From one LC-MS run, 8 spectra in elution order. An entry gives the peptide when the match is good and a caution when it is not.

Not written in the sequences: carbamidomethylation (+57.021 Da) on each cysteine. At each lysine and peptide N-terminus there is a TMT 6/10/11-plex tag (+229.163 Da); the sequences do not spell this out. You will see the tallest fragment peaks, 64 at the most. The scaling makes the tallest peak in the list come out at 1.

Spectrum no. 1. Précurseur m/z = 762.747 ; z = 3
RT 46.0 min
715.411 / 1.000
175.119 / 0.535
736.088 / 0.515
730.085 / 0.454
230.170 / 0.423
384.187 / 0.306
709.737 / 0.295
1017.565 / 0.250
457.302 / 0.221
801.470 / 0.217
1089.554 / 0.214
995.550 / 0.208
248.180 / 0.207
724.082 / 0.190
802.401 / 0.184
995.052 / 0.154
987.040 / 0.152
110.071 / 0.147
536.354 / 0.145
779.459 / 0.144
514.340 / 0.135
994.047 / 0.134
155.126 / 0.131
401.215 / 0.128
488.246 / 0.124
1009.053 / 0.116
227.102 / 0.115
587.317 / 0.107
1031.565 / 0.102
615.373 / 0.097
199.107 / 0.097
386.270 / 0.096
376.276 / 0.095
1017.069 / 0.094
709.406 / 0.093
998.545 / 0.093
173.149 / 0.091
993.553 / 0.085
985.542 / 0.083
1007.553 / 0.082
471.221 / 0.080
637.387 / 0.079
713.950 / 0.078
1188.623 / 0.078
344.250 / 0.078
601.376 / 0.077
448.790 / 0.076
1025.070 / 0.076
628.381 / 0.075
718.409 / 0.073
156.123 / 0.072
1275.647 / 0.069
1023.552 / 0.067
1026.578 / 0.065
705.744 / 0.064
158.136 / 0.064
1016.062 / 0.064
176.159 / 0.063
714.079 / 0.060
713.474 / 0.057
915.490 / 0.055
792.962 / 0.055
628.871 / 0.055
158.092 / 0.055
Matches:
- RKTS[+79.9663]SVSSISQVSPER [favoured, 80%]
- RKT[+79.9663]SSVSSISQVSPER [outside chance, 15%]
Positional isomers that this scan does not fully resolve.
Protein: Phosphatidylinositol 4-kinase alpha (PI4KA, P42356)
Organism: Homo sapiens
Fragment matches under the best match:
158.092: y1-NH3
175.119: y1
230.170: whole tag
384.187: y3-NH3
386.270: b1
401.215: y3
457.302: b4-H3PO4 2+
471.221: y4-NH3
488.246: y4
587.317: y5
637.387: b8-H3PO4 2+
730.085: precursor-H3PO4 3+
801.470: b11-H3PO4 2+
802.401: y7
915.490: y8
1089.554: y10
1188.623: y11
1275.647: y12

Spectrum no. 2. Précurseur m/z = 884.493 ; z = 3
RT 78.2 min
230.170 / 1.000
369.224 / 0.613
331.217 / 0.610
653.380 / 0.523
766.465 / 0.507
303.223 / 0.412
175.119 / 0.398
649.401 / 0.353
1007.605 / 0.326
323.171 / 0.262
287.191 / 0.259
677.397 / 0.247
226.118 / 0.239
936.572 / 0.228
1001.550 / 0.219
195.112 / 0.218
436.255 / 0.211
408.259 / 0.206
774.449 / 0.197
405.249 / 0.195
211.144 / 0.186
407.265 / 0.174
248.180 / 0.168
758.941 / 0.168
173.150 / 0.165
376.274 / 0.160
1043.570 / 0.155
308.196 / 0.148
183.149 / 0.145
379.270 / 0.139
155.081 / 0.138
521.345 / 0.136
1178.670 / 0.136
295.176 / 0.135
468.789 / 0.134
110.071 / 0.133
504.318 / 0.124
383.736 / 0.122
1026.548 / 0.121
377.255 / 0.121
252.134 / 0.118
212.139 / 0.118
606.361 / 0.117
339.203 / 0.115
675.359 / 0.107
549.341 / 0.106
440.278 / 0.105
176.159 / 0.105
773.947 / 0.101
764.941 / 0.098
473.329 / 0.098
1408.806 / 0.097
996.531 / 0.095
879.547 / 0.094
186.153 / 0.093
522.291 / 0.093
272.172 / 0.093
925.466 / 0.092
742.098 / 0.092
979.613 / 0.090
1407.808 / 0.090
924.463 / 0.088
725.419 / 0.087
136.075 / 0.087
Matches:
- TPPGALLGAPPPLVPAPRPSS[+79.9663]PPR [favoured, 75%]
- TPPGALLGAPPPLVPAPRPS[+79.9663]SPPR [outside chance, 15%]
Positional isomers that this scan does not fully resolve.
Protein: Probable fibrosin-1 (FBRS, Q9HAH7)
Organism: Homo sapiens
Fragment matches under the best match:
175.119: y1
226.118: int. PGA
230.170: whole tag
252.134: int. PPG
272.172: y2
303.223: a1
308.196: int. PPL
323.171: int. PPGA
331.217: b1
339.203: int. PGAL
369.224: y3
405.249: int. PPPL
407.265: int. PPLV
436.255: int. PPGAL
504.318: int. PPPLV
522.291: y10-H3PO4 2+
549.341: int. PPGALL
653.380: b5
725.419: y14-H3PO4 2+
766.465: b6
773.947: y15-H3PO4 2+
879.547: b7
936.572: b8
979.613: a9
1007.605: b9
1043.570: y10-H3PO4

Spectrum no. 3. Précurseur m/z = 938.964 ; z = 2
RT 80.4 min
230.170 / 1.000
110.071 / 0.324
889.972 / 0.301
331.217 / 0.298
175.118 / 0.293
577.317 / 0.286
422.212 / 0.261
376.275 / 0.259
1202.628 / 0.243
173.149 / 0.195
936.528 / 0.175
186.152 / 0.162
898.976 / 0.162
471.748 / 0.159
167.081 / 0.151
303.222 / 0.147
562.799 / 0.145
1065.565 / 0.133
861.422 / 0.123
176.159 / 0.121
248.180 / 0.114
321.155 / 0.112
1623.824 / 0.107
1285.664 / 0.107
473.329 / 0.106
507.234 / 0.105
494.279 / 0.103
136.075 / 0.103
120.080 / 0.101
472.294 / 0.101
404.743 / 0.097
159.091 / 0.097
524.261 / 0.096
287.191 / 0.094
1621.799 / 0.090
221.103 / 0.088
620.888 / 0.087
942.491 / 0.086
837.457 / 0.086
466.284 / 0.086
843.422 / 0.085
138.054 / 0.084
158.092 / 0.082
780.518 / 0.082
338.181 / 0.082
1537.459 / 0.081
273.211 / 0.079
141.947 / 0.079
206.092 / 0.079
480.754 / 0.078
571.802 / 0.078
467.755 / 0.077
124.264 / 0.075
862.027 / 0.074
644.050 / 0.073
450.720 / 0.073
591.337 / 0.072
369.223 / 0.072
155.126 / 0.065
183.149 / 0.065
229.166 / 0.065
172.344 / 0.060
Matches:
- TYT[+79.9663]HEVVTLWYR [secure, 99%]
Formula: C82[13C]4H127N19[15N]O25P
Explained intensity: 54%
Fragment matches:
110.071: imm. H
136.075: imm. Y
158.092: y1-NH3
159.091: imm. W
175.118: y1
230.170: whole tag
303.222: a1
321.155: y2-NH3
331.217: b1
338.181: y2
466.284: a2
471.748: b6-H3PO4 2+
494.279: b2
507.234: y3-NH3
524.261: y3
571.802: b8-H3PO4 2+
577.317: b3-H3PO4
837.457: y6
843.422: b5-H3PO4
889.972: precursor-H3PO4 2+
936.528: y7
942.491: b6-H3PO4
1065.565: y8
1202.628: y9
1285.664: y10-H3PO4

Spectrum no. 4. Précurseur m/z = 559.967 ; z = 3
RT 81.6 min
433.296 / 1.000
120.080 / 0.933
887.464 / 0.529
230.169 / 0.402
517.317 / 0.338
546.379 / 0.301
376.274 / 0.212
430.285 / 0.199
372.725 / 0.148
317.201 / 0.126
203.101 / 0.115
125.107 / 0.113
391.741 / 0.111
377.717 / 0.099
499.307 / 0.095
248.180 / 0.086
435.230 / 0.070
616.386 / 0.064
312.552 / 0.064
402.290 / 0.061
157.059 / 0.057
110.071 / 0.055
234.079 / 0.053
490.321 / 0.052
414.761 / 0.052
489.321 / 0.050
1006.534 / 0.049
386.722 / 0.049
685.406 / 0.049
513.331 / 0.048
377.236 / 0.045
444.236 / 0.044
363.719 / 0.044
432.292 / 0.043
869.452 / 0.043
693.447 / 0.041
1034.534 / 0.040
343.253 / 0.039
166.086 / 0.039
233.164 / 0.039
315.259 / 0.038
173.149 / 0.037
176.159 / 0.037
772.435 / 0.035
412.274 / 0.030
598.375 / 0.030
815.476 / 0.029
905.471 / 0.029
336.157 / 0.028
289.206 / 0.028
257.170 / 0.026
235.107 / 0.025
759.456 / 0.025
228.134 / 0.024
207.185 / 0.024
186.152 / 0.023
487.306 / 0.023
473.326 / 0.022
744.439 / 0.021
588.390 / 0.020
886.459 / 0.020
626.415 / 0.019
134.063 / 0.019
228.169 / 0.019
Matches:
- SLSVS[+79.9663]SDFLGK [favoured, 75%]
- SLSVSS[+79.9663]DFLGK [outside chance, 25%]
Positional isomers that this scan does not fully resolve.
Protein: Girdin (CCDC88A, Q3V6T2)
Organism: Homo sapiens
Fragment matches under the best match:
120.080: imm. F
230.169: whole tag
289.206: a1
317.201: b1
376.274: y1
402.290: a2
412.274: b2-H2O
430.285: b2
433.296: y2
489.321: a3
499.307: b3-H2O
517.317: b3
546.379: y3
588.390: a4
598.375: b4-H2O
616.386: b4
685.406: b5-H3PO4
693.447: y4
772.435: b6-H3PO4
887.464: b7-H3PO4
1034.534: b8-H3PO4

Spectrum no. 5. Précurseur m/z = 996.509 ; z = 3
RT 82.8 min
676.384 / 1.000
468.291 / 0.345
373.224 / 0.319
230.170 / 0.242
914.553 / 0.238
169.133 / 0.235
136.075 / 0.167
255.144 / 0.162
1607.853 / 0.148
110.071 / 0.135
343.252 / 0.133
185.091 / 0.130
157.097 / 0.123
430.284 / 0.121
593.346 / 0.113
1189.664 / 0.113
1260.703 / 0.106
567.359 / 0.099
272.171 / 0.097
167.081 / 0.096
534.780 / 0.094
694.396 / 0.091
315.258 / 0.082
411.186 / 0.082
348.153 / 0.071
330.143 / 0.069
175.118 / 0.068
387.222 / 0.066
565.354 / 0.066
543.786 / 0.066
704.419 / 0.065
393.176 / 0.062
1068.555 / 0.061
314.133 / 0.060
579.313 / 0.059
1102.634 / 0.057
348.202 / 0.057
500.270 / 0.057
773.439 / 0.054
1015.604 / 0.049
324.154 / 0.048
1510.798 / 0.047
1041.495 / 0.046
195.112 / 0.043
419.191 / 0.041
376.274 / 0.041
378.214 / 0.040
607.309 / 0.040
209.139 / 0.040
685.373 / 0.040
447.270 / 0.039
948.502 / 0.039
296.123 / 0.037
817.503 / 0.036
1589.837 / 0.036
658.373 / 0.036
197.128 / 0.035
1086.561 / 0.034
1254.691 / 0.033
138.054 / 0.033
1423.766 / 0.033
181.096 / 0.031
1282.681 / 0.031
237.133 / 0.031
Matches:
- ISYTPPES[+79.9663]PVPSYASSTPLHVPVPR [uncertain, 50%]
- ISYT[+79.9663]PPESPVPSYASSTPLHVPVPR [uncertain, 50%]
Positional isomers that this scan does not fully resolve.
Protein: Transcription factor ETV6 (ETV6, P41212)
Organism: Homo sapiens
Fragment matches under the best match:
110.071: imm. H
136.075: imm. Y
157.097: int. PS-CO
167.081: int. PS-H2O
169.133: int. PV-CO
175.118: y1
185.091: int. PS
195.112: int. PP
197.128: int. PV
209.139: int. HV-CO
230.170: whole tag
237.133: int. HV
255.144: y2-NH3
272.171: y2
315.258: a1
324.154: int. PPE
330.143: int. PSY-H2O
343.252: b1
348.153: int. PSY
348.202: int. PLH
419.191: int. PSYA
430.284: b2
447.270: int. PLHV
468.291: y4
565.354: a3
567.359: y5
593.346: b3
676.384: b4-H2O
694.396: b4
704.419: y6
773.439: b5-H2O
817.503: y7
914.553: y8
1015.604: y9
1041.495: y19-H2O 2+
1086.561: b8-H3PO4
1102.634: y10
1189.664: y11
1260.703: y12
1282.681: b10-H3PO4
1423.766: y13
1510.798: y14
1589.837: y15-H2O
1607.853: y15

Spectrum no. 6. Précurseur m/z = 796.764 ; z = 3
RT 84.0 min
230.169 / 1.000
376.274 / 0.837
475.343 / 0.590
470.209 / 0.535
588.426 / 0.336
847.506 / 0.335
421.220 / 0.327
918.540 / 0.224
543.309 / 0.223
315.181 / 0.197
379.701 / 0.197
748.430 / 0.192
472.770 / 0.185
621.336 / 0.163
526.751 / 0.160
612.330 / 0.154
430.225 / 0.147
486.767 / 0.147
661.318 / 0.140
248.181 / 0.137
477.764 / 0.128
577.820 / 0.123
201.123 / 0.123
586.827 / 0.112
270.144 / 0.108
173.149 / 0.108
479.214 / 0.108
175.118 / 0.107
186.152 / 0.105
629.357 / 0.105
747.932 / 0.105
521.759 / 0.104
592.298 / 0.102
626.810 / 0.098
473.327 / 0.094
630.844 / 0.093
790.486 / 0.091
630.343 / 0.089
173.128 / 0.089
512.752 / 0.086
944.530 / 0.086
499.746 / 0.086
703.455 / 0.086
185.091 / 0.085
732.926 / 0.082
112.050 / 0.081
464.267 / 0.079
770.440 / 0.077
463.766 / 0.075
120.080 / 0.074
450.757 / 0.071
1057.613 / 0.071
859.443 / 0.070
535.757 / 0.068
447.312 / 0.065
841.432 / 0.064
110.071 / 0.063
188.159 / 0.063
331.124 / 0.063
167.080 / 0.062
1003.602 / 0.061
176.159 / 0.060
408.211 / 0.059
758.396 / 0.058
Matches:
- RSSS[+79.9663]ETILSSLAGSDIVK [favoured, 65%]
- RSS[+79.9663]SETILSSLAGSDIVK [outside chance, 20%]
- RS[+79.9663]SSETILSSLAGSDIVK [outside chance, 15%]
Positional isomers that this scan does not fully resolve.
Protein: Cerebellar degeneration-related protein 2 (CDR2, Q01850)
Organism: Homo sapiens
Fragment matches under the best match:
173.128: int. LS-CO
201.123: int. LS
230.169: whole tag
315.181: b4-H3PO4 2+
331.124: int. AGSD
376.274: y1
379.701: b5-H3PO4 2+
430.225: b6-H3PO4 2+
470.209: b6-H2O 2+
475.343: y2
479.214: b6 2+
486.767: b7-H3PO4 2+
526.751: b7-H2O 2+
535.757: b7 2+
543.309: b3-NH3
586.827: b9-H3PO4 2+
588.426: y3
592.298: b8 2+
626.810: b9-H2O 2+
629.357: b4-H3PO4
630.343: b10-H3PO4 2+
630.844: b10-H3PO4 2+ 13C
703.455: y4
758.396: b5-H3PO4
790.486: y5
847.506: y6
859.443: b6-H3PO4
918.540: y7

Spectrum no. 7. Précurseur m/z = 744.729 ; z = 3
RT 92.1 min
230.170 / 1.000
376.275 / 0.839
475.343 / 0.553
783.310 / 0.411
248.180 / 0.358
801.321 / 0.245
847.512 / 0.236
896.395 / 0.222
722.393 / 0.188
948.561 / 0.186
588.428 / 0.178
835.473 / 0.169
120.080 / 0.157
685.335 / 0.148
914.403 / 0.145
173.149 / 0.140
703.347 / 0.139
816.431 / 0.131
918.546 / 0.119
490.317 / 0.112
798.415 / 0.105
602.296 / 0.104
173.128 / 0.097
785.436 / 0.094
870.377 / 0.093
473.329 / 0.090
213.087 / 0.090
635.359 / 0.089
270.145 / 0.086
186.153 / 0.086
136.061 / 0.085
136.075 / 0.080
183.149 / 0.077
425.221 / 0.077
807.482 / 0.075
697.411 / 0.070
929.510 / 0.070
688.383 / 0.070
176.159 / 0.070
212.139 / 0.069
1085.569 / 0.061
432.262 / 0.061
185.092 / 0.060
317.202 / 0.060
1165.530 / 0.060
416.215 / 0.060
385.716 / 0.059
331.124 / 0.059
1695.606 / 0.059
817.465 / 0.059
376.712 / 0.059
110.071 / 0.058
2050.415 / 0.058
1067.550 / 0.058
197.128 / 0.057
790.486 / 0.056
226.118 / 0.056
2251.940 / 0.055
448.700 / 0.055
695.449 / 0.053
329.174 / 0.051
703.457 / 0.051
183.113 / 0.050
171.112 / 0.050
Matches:
- SSS[+79.9663]ETILSSLAGSDIVK [uncertain, 60%]
- SS[+79.9663]SETILSSLAGSDIVK [uncertain, 40%]
Positional isomers that this scan does not fully resolve.
Protein: Cerebellar degeneration-related protein 2 (CDR2, Q01850)
Organism: Homo sapiens
Fragment matches under the best match:
230.170: whole tag
317.202: b1
331.124: int. AGSD
376.275: y1
475.343: y2
588.428: y3
602.296: b4-H3PO4
703.347: b5-H3PO4
703.457: y4
783.310: b5-H2O
790.486: y5
801.321: b5
816.431: b6-H3PO4
847.512: y6
896.395: b6-H2O
914.403: b6
918.546: y7
929.510: b7-H3PO4

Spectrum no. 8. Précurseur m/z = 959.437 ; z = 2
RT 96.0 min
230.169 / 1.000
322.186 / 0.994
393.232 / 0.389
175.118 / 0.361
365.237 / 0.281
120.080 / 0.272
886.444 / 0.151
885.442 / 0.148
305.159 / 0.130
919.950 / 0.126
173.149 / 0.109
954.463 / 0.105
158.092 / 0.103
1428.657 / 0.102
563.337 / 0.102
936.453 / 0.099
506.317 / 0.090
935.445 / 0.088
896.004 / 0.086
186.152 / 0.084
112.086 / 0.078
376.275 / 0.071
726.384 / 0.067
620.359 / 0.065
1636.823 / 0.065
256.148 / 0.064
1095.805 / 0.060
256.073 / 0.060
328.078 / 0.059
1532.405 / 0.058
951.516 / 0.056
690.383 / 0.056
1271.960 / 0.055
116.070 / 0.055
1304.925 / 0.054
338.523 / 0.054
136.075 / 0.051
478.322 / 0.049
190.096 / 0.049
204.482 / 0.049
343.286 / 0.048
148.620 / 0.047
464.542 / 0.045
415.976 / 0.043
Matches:
- YLGGS[+79.9663]MDLSTFDFR [secure, 99%]
Formula: C80[13C]4H126N18[15N]O28PS
Explained intensity: 72%
Protein: Methyl-CpG-binding domain protein 3 (MBD3, O95983)
Organism: Homo sapiens
Fragment matches:
112.086: imm. R-NH3
120.080: imm. F
136.075: imm. Y
158.092: y1-NH3
175.118: y1
230.169: whole tag
305.159: y2-NH3
322.186: y2
365.237: a1
393.232: b1
478.322: a2
506.317: b2
563.337: b3
620.359: b4
885.442: y7
886.444: y7 13C
935.445: b7-H3PO4
936.453: b7-H3PO4 13C

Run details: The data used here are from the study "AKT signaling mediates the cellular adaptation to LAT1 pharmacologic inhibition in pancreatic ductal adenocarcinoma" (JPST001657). The material is from Homo sapiens. The peptides come from proteins digested with trypsin. The mass spectrometer used for acquisition was Q Exactive.